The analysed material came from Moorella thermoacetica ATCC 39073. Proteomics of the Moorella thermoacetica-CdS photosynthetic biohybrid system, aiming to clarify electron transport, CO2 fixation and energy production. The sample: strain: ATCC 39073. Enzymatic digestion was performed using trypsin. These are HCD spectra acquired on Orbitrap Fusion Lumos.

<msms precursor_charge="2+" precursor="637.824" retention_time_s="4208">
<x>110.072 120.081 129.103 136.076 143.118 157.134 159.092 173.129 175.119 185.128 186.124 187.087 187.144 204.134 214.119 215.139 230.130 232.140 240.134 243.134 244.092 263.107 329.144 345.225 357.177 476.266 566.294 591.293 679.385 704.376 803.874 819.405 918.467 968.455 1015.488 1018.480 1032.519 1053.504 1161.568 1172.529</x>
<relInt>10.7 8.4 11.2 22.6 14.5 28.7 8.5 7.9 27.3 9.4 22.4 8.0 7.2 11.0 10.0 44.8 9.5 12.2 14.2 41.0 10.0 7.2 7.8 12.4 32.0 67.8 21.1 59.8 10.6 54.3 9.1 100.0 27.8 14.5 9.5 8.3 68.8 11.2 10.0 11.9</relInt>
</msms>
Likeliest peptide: LENVDLN[Deamidated]MLGR (99%)
Mods: deamidation on N7 | Precursor neutral mass: 1273.633 Da | Stretches of unproven order: none
Fragment ions: 819.405 is y7, 1032.519 is y9, 476.266 is y4, 591.293 is y5, 704.376 is y6, 215.139 is a2, 243.134 is b2, 357.177 is b3, 918.467 is y8, 175.119 is y1, 186.124 is internal NV-CO, 345.225 is y3, 232.140 is y2, 244.092 is internal EN, 214.119 is internal NV, 1161.568 is y10, 1015.488 is y9-NH3, 329.144 is internal NVD